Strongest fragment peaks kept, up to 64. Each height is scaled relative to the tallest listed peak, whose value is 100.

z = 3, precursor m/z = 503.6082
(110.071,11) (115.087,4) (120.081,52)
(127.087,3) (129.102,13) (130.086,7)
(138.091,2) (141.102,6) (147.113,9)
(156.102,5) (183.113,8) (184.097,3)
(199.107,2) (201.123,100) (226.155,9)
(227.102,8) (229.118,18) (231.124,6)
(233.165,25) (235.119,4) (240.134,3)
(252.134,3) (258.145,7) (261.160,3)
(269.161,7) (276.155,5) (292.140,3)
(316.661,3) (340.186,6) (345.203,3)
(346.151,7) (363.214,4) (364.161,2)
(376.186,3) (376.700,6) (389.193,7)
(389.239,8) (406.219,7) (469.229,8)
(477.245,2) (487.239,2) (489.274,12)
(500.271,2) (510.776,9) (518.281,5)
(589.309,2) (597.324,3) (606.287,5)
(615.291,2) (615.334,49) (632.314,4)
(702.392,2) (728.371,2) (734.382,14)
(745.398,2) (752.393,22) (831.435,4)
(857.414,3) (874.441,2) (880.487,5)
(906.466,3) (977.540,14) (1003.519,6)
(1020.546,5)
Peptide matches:
#1 DLFLPK(carb)HPELEK, medium, 80%
#2 anything else, very low, 20%
What each peak is: {"y1+ +K": 147.113, "y2+ +E": 276.155, "y3+ +L": 389.239, "y4+ +E": 518.281, "y5+ +P": 615.334, "y6+ +H": 752.393, "y6++": 376.700, "y8+ +PK(carb)": 1020.546, "y8++": 510.776, "b2+ +DL": 229.118, "b3+ +F": 376.186, "b4+ +L": 489.274, "y1-H2O+": 129.102, "y1-NH3+": 130.086, "y2-H2O+": 258.145, "y4-H2O+": 500.271, "y5-H2O+": 597.324, "y6-H2O+": 734.382, "y7-NH3+": 906.466, "y8-NH3+": 1003.519, "a2+": 201.123, "internal-PE-CO": 199.107, "internal-PE": 227.102, "internal-LF-CO": 233.165, "internal-HP": 235.119, "internal-LF": 261.160, "internal-PK(carb)": 269.161, "internal-PEL": 340.186, "internal-HPE-H2O": 346.151, "internal-HPE": 364.161, "internal-PK(carb)H": 406.219, "internal-PELE": 469.229, "internal-HPEL": 477.245, "internal-PK(carb)HPE": 632.314, "internal-PK(carb)HPEL": 745.398, "H immonium": 110.071, "F immonium": 120.081}

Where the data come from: The sample derives from Scylla paramamosain. Protein digestion was performed with trypsin. Acquisition: HCD on Orbitrap Fusion Lumos.